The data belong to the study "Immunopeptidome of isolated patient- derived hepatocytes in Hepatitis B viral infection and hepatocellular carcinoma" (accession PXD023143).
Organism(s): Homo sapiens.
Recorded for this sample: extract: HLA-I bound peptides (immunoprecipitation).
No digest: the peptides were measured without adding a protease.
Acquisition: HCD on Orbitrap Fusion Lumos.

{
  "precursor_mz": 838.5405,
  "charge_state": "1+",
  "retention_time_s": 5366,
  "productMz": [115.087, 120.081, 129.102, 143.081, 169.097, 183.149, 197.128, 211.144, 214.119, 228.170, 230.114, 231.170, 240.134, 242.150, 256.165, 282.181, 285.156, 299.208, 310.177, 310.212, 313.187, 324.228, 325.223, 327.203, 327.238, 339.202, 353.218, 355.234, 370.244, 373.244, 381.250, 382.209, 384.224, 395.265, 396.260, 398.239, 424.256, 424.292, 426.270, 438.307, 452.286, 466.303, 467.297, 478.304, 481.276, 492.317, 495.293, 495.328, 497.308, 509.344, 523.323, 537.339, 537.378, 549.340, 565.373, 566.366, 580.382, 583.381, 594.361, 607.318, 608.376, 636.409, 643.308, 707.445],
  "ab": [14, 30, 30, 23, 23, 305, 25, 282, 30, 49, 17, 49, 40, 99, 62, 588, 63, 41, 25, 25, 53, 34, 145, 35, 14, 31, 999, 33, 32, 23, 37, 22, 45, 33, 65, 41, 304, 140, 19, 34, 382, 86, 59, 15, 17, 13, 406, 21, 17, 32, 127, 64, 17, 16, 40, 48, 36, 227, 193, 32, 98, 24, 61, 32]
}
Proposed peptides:
1. AAIPIAAVL	0.55
2. AALPLQLL	0.45
The fragments do not clearly separate these candidates.
Precursor neutral mass: 837.533 Da
Fragment assignments, taking the likeliest candidate: {"115.087": "a2", "143.081": "b2", "228.170": "a3", "231.170": "y2", "242.150": "int AAV", "256.165": "b3", "282.181": "int AIP", "324.228": "int IPI", "325.223": "a4", "353.218": "b4", "355.234": "y4-H2O", "373.244": "y4", "395.265": "int AIPI", "438.307": "a5", "452.286": "int PIAAV", "466.303": "b5", "509.344": "a6", "537.339": "b6", "580.382": "a7", "583.381": "y6", "608.376": "b7", "707.445": "b8"}